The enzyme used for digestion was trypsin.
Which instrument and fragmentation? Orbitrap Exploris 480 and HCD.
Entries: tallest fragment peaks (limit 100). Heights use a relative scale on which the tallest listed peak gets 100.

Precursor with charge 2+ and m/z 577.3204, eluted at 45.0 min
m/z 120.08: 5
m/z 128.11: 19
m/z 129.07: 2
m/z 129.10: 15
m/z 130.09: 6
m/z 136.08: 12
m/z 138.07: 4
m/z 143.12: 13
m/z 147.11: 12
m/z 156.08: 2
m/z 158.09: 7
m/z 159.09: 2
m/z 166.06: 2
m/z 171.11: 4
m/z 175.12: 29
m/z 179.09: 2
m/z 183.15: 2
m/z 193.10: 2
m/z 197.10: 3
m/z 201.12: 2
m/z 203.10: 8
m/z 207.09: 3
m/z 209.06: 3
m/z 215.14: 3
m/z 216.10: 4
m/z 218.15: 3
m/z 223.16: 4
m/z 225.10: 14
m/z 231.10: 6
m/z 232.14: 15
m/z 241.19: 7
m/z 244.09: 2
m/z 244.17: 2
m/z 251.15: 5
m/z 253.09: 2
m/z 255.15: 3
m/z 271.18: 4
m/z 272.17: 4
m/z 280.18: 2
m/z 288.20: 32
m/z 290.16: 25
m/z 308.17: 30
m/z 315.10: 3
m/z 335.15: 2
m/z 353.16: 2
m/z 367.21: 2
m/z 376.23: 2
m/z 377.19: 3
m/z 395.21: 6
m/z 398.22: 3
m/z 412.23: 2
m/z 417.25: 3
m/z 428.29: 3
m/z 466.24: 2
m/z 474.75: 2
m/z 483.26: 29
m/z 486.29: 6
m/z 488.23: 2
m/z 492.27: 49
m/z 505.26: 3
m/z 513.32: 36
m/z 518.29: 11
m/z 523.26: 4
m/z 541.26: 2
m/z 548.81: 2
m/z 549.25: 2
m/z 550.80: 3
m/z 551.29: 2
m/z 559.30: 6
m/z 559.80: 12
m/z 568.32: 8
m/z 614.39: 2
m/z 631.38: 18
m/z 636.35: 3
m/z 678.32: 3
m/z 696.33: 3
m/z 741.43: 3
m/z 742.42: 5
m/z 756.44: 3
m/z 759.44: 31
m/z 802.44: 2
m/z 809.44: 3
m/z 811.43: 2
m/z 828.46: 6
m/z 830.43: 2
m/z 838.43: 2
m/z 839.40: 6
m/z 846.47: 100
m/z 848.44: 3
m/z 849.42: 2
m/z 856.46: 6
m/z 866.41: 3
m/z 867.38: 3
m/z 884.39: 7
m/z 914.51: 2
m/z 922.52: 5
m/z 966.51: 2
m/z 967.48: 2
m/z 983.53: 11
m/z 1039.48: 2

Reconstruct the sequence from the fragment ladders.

The precursor has m/z 577.3204 and charge 2+, which gives a neutral mass of 1152.626 Da.

For the y series, read from the C-terminus and start from water plus a proton (19.018):
y1 175.12: +156.10 = R
y2 288.20: +113.08 = L/I
y3 417.25: +129.05 = E
y4 518.29: +101.04 = T
y5 631.38: +113.09 = L/I
y6 759.44: +128.06 = Q
y7 846.47: +87.03 = S
y8 983.53: +137.06 = H
Mass difference, last y ion to MH+: 170.10 = a gap that may be A + V, or G + L/I (this step gives no order)

We read the b series from the N-terminus, starting from a proton (1.007):
b2 171.11: +170.10 = a gap that may be A + V, or G + L/I (this step gives no order)
b3 308.17: +137.06 = H
b4 395.21: +87.04 = S
b5 523.26: +128.05 = Q
b6 636.35: +113.09 = L/I

Result: (170.10 Da)HSQLTELR, incomplete where a mass is shown. L is written for L/I.

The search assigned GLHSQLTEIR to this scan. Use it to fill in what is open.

170.10: GL, 170.106 by calculation
The peptide's calculated mass is 1152.625 Da.

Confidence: high, 99%
Assignments: {"a2": 143.12, "y1-NH3": 158.09, "b2": 171.11, "y1": 175.12, "int(HS-CO)": 197.10, "int(TE-CO)": 203.10, "int(HS-H2O)": 207.09, "int(LT)": 215.14, "int(SQ)": 216.10, "int(LH-CO)": 223.16, "int(HS)": 225.10, "int(TE)": 231.10, "int(LH)": 251.15, "y2-NH3": 271.18, "a3": 280.18, "y2": 288.20, "b3-H2O": 290.16, "b3": 308.17, "int(HSQ-H2O)": 335.15, "int(HSQ)": 353.16, "a4": 367.21, "b4-H2O": 377.19, "b4": 395.21, "y3": 417.25, "int(LHSQ)": 466.24, "y8-H2O++": 483.26, "y8++": 492.27, "b5-H2O": 505.26, "y4": 518.29, "b5": 523.26, "y9++": 548.81, "parent-H2O++": 568.32, "y5": 631.38, "b6": 636.35, "y6-H2O": 741.43, "y6-NH3": 742.42, "y6": 759.44, "y7-H2O": 828.46, "y7": 846.47, "b8-NH3": 849.42, "y8-NH3": 966.51, "y8": 983.53}